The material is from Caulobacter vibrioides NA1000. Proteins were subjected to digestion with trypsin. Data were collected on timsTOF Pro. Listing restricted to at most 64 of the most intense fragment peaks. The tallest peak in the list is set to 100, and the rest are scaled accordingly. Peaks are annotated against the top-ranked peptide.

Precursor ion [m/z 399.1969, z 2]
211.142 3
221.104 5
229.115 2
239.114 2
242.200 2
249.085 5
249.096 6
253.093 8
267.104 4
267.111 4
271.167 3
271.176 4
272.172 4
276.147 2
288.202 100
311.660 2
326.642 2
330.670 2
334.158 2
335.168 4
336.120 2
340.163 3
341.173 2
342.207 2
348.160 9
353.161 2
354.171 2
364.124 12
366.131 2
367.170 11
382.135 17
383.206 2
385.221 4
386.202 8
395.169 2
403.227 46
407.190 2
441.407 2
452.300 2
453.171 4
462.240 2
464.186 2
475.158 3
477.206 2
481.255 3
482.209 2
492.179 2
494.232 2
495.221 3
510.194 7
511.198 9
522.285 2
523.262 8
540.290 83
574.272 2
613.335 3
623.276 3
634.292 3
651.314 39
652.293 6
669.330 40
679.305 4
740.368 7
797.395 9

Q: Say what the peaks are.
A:
253.093  int(HD)
271.176  y2-NH3+
288.202  y2+
335.168  y5++
364.124  int(EHD-H2O)
367.170  a4+
382.135  int(EHD)
385.221  y3-H2O+
386.202  y3-NH3+
395.169  b4+
403.227  y3+
453.171  int(AEHD)
492.179  b5-H2O+
495.221  int(EHDI)
510.194  b5+
522.285  y4-H2O+
523.262  y4-NH3+
540.290  y4+
623.276  b6+
651.314  y5-H2O+
652.293  y5-NH3+
669.330  y5+
740.368  y6+

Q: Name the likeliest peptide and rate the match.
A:
1. GAEHDIR 99%

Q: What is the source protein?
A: Transcription termination/antitermination protein NusA (nusA, A0A0H3C3M7), residues 47 to 53.

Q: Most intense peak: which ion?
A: What appears at m/z 288.202 is y2+, namely the last 2 residues (IR), charge 1+.

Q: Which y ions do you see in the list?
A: y2, y3, y4, y5 and y6.